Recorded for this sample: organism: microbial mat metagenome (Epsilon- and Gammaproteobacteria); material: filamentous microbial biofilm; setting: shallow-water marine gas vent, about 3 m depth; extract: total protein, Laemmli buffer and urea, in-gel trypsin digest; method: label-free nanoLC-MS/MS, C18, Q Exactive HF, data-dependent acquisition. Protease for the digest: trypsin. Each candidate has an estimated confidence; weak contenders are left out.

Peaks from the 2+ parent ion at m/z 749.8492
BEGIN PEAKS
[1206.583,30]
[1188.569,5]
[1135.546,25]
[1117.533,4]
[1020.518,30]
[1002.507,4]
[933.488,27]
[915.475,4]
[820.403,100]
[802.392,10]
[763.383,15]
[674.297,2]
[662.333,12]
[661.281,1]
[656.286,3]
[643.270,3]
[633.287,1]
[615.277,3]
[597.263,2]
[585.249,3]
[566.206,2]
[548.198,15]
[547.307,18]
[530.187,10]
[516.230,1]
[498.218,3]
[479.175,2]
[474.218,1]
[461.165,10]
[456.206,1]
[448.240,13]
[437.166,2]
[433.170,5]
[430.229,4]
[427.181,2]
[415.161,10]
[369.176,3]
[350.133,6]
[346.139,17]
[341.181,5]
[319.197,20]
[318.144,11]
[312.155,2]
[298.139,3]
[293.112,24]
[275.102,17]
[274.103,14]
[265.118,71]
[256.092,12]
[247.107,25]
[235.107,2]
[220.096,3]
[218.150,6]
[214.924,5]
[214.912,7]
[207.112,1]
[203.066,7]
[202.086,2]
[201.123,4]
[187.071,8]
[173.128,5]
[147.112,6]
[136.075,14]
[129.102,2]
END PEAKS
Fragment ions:
820.403,y8
265.118,a2
1020.518,y10
1206.583,y12
933.488,y9
1135.546,y11
293.112,b2
547.307,y5
346.139,b3-H2O
275.102,b2-H2O
763.383,y7
548.198,b5-H2O
274.103,internal ADS
136.075,imm. Y
448.240,y4
256.092,internal ADS-H2O
662.333,y6
461.165,b4-H2O
802.392,y8-H2O
187.071,internal AD
203.066,internal DS
218.150,y2
147.112,y1
350.133,internal YAD
1188.569,y12-H2O
430.229,y4-H2O
1002.507,y10-H2O
1117.533,y11-H2O
915.475,y9-H2O
201.123,y2-NH3
235.107,internal YA
129.102,y1-H2O
479.175,b4
566.206,b5
437.166,internal YADS
207.112,internal YA-CO
661.281,b6-H2O
Putative peptide: EYADSLGTDVE[Methyl]SAK
Reliability: 40%